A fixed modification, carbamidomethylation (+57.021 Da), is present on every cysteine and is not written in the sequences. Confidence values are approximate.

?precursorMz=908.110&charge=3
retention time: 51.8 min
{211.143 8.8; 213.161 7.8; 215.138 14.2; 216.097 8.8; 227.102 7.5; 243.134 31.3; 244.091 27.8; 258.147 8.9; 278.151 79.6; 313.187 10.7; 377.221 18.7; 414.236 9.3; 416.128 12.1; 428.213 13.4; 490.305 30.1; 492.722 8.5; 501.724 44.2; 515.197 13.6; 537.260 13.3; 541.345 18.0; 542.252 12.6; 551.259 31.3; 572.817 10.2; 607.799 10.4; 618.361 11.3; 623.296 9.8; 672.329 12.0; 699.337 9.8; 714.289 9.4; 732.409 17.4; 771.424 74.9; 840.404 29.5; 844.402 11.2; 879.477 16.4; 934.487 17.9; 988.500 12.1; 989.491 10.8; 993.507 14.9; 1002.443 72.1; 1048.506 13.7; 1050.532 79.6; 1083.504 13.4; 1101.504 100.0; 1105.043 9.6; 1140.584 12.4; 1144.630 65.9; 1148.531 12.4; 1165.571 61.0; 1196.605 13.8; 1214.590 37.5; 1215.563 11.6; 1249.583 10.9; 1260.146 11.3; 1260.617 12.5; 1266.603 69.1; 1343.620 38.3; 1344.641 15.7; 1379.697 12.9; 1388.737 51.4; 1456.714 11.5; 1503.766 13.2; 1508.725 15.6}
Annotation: 278.15 y2 +MK, 377.22 y3 +V, 490.31 y4 +L, 618.36 y5 +Q, 732.41 y6 +N, 879.48 y7 +F, 993.51 y8 +N, 1050.53 y9 +G, 1165.57 y10 +D, 1266.60 y11 +T, 1379.70 y12 +L, 1508.73 y13 +E, 216.10 b3 +AGS, 699.34 b7, 1002.44 b10 +TSD, 501.72 b10++, 1101.50 b11 +V, 551.26 b11++, 1214.59 b12 +I, 607.80 b12++, 1343.62 b13 +E, 672.33 b13++, 1456.71 b14 +L, 1148.53 y10-NH3, 1249.58 y11-NH3, 1196.61 y21-H2O++, 492.72 b10-H2O++, 1083.50 b11-H2O, 542.25 b11-H2O++, 213.16 VI internal, 215.14 LT internal, 227.10 PE internal, 243.13 IE internal, 258.15 EK internal
Interpretation: AGSPEKETSDVIELTDGNFNQLVMK
Match probability: 0.99
Lower-ranked matches: none close
Chemical formula: C116H188N30O43S
Explained intensity: 64%
Species: Toxoplasma gondii
Observed mass: 2721.308 Da
Order not shown by the fragments: A1-S3, P4-E7, T8-D10, M24-K25

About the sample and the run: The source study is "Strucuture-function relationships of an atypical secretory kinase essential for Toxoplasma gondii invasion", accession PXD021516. Derived from Toxoplasma gondii GT1. Proteolytic enzyme: trypsin. Mass spectrometer: Q Exactive Plus.